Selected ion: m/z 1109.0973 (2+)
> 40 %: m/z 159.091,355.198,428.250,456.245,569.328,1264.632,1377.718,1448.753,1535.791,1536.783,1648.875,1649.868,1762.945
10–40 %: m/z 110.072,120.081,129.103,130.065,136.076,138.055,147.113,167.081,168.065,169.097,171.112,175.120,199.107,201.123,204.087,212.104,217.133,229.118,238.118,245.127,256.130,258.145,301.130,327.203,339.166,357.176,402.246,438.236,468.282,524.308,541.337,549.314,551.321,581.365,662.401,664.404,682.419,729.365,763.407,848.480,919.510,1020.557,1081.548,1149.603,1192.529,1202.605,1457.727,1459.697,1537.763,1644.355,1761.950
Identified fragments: 175.120 y1 +R, 402.246 y3 +NL, 549.314 y4 +F, 662.401 y5 +L, 848.480 y6 +W, 919.510 y7 +A, 1020.557 y8 +T, 1149.603 y9 +E, 1264.632 y10 +D, 1377.718 y11 +L, 1448.753 y12 +A, 1535.791 y13 +S, 1648.875 y14 +L, 1761.950 y15 +L, 199.107 b2 +TP, 357.176 b4 +TG, 456.245 b5 +V, 569.328 b6 +L, 682.419 b7 +L, 339.166 b4-H2O, 438.236 b5-H2O, 551.321 b6-H2O, 664.404 b7-H2O, 171.112 a2, 428.250 a5, 541.337 a6, 201.123 LS internal, 229.118 LD internal, 238.118 PTG-H2O internal, 256.130 PTG internal, 258.145 TGV internal, 355.198 PTGV internal, 468.282 PTGVL internal, 581.365 PTGVLL internal, 120.081 imm F, 159.091 imm W, 1536.783 y13 13C, 1649.868 y14 13C, 1762.945 y15 13C
Top hit: TPTGVLLSALDETAWLFNLR, 0.98
PTMs: none
Monoisotopic mass: 2216.1841 Da
Mass error: -1.8 ppm
Explained intensity: 75%
Bonds covered: 16 of 19
Organism: Mus musculus
Measured neutral mass: 2216.180 Da
Residues whose order the peaks leave open: T1-P2, T3-G4, N18-L19

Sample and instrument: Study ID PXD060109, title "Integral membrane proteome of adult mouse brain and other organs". Species: Mus musculus. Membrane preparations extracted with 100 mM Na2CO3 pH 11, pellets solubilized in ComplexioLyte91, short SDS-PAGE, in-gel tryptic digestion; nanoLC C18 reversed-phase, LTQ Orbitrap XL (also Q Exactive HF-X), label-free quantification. Recorded for this sample: genotype: wild type; material: lung; extract: integral membrane fraction (carbonate-extracted); time: adult. Digested with trypsin.